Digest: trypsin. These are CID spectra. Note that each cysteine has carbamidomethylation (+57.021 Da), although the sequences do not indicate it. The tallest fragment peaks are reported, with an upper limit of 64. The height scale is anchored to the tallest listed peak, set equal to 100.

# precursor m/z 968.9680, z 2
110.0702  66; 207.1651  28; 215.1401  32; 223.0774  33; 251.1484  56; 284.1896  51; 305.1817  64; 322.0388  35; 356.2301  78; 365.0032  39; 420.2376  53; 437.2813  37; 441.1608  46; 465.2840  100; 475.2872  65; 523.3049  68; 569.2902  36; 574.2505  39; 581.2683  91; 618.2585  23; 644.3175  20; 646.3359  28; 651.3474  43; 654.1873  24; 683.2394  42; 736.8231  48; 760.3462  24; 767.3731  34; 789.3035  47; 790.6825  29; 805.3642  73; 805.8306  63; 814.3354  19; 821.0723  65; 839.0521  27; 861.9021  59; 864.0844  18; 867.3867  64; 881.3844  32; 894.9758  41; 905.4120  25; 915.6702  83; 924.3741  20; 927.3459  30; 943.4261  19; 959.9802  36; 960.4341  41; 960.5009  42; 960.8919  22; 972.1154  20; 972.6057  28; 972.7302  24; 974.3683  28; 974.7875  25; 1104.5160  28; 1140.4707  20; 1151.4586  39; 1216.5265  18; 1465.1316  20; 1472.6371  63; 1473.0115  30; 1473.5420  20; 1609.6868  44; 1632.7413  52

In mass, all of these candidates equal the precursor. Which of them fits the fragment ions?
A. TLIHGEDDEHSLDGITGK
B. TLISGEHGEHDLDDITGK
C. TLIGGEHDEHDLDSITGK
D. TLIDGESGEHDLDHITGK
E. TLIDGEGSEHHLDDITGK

Chosen: A (TLIHGEDDEHSLDGITGK).

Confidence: 99%
Ion assignments: b4 = 465.2840, y15^2 = 805.3642, Imm-H = 110.0702, y5 = 475.2872, b16^2 = 867.3867, y3 = 305.1817, y14 = 1472.6371, y16^2 = 861.9021, b15 = 1632.7413, y14^2 = 736.8231, y15 = 1609.6868, b6 = 651.3474, precursor-NH3^2 = 960.4341, b10^2 = 574.2505, b8 = 881.3844, b2 = 215.1401, b14^2 = 760.3462, b11-H2O = 1216.5265